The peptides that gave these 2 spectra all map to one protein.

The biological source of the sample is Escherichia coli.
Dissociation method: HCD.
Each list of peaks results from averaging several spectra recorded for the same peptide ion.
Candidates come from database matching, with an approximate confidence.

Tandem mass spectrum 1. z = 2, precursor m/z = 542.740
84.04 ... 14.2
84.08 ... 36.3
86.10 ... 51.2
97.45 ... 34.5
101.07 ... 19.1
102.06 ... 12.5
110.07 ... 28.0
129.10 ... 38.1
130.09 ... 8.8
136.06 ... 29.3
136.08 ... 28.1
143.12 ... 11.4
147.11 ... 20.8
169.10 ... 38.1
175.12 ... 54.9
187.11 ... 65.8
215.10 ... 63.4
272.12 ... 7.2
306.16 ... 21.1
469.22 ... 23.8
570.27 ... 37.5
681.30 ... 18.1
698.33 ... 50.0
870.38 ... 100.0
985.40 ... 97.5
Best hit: VDGDQTYMR
Probability: 99%
Other possibilities: none in contention
Assigned peaks: 84.04 immonium Q-NH3, 101.07 immonium Q, 136.08 immonium Y, 175.12 y1, 187.11 a2, 215.10 b2, 272.12 b3, 306.16 y2, 469.22 y3, 570.27 y4, 681.30 y5-NH3, 698.33 y5, 870.38 y7, 985.40 y8

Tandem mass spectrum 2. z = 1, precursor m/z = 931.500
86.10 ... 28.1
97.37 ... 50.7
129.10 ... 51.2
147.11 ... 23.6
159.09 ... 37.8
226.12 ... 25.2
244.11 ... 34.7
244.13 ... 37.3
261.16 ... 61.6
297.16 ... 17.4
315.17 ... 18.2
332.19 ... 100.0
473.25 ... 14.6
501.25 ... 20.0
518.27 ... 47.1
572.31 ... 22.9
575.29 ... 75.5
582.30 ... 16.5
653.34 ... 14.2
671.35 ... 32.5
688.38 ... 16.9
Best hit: VGSLGWANK
Probability: 99%
Other possibilities: none in contention
Assigned peaks: 86.10 immonium L/I, 129.10 a2, 147.11 y1, 159.09 immonium W, 244.11 internal GW, 244.13 b3, 261.16 y2, 315.17 internal GSLG, 332.19 y3, 501.25 y4-NH3, 518.27 y4, 575.29 y5, 582.30 b6-H2O, 653.34 b7-H2O, 671.35 b7, 688.38 y6

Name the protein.
Outer membrane porin C (ompC, P06996).

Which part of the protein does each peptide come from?
VDGDQTYMR (50-58), VGSLGWANK (268-276).

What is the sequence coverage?
5% of the protein: 18 of 367 residues.